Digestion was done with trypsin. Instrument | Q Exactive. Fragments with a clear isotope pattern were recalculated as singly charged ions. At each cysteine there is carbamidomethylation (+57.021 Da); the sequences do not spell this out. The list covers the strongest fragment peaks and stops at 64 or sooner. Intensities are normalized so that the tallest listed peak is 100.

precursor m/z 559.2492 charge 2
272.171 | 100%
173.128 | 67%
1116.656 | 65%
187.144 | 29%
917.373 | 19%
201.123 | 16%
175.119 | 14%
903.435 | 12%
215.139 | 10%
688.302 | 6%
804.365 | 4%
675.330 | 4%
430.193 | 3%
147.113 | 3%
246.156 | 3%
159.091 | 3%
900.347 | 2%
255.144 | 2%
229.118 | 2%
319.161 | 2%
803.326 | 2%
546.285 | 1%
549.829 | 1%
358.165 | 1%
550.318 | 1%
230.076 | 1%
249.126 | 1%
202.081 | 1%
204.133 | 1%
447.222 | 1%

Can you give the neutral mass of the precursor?
Take the m/z, subtract 1.00728, multiply what remains by 2, and you get 1116.484 Da.

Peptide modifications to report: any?
Negative.

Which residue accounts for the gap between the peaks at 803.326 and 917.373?
Taking the difference yields 114.047, in agreement with asparagine (N), residue mass 114.043.

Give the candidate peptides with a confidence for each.
TVNDWDDPR (0.99)

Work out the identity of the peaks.
imm(W) 159.091
a2 173.128
y1 175.119
b2 201.123
int(ND-CO) 202.081
int(ND) 230.076
y2-NH3 255.144
y2 272.171
b4 430.193
y5 688.302
y6 803.326
y7-NH3 900.347
y7 917.373

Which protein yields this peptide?
Probable glutamine--tRNA ligase (qars-1, O62431), residues 513 to 521.

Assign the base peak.
What appears at m/z 272.171 is y2, namely the last 2 residues (PR), charge 1+.

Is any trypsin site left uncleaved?
It has none.